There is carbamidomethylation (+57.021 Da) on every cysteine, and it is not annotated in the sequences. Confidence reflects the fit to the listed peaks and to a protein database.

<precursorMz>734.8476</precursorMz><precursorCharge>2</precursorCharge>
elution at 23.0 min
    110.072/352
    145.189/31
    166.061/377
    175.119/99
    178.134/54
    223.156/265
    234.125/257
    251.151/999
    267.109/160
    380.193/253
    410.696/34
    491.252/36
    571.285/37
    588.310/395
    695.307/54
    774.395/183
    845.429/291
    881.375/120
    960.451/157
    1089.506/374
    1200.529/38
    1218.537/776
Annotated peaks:
y1 +R: 175.119
y5: 491.252
y6 +P: 588.310
y7 +W: 774.395
y8 +A: 845.429
y9 +D: 960.451
y10 +E: 1089.506
y11 +E: 1218.537
b2 +LH: 251.151
b3 +E: 380.193
b6 +EDA: 695.307
b7 +W: 881.375
y6-17: 571.285
y11-18: 1200.529
a2: 223.156
int. HE: 267.109
H immonium: 110.072
Proposed peptide: LHEEDAWPTTGGR
Probability: 0.99
Lower-ranked matches: -
Modifications: none
Elemental formula: C63H93N19O22
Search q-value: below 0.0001
Observed mass: 1467.681 Da

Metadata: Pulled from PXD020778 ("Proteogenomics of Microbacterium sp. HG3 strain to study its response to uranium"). This sample is of Microbacterium sp. origin. Experimental condition: strain: HG3. Proteolysis was carried out with trypsin. Run on Q Exactive HF.